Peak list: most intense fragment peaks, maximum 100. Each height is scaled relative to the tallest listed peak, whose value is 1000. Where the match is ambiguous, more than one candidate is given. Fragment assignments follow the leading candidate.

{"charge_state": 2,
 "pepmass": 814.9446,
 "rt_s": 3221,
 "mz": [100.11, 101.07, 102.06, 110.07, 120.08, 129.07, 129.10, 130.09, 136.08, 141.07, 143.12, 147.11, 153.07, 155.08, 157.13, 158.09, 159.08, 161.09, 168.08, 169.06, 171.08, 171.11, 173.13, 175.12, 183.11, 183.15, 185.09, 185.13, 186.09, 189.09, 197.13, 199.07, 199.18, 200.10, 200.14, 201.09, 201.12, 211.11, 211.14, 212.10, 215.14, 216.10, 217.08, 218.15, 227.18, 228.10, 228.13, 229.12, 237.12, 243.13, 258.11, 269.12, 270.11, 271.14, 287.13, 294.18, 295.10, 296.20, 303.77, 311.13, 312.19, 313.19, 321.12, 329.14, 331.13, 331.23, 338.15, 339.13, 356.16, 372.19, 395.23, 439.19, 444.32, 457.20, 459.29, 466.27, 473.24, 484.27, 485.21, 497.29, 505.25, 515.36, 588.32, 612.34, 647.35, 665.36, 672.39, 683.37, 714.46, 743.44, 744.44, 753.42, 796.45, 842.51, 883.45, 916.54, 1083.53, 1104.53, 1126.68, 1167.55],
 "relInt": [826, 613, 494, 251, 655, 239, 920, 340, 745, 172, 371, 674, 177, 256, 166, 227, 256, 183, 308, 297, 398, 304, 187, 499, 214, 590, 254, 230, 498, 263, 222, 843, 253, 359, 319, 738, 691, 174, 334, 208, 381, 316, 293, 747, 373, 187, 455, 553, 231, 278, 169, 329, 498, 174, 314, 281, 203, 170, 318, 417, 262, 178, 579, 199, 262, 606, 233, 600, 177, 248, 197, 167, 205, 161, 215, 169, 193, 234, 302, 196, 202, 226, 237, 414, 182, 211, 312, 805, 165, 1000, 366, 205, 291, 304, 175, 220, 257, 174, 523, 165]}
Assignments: y1 +K (147.11), y2 +A (218.15), y3 +I (331.23), y4 +I (444.32), y5 +A (515.36), y7 +AQ (714.46), y9 +TT (916.54), y11 +PL (1126.68), b2 +QG (186.09), b3 +T (287.13), y1-H2O (129.10), y1-NH3 (130.09), y2-H2O (200.14), y2-NH3 (201.12), b2-H2O (168.08), b2-NH3 (169.06), b3-H2O (269.12), b3-NH3 (270.11), b4-H2O (356.16), b5-H2O (485.21), b12-H2O (1167.55), a1 (101.07), a2 (158.09), int AQA (271.14), int PLT-H2O (294.18), int PLT (312.19), int QAI (313.19), int TAQA (372.19), int PLTTA (484.27), immonium E (102.06)
First choice: QGTSEPLTTAQAIIAK 99%
Modifications: none | Cleavages seen: 10 of 15 | Protein's organism: Drosophila melanogaster | Observed mass: 1627.875 Da | Stretches of unproven order: Q1-G2, S4-E5, P6-L7, A10-Q11

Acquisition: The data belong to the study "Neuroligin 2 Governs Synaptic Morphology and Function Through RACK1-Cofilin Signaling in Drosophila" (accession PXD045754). The sample was taken from Drosophila melanogaster. Recorded for this sample: extract: affinity pull-down. Cleavage enzyme: trypsin. Fragmentation by HCD; spectra measured on Q Exactive.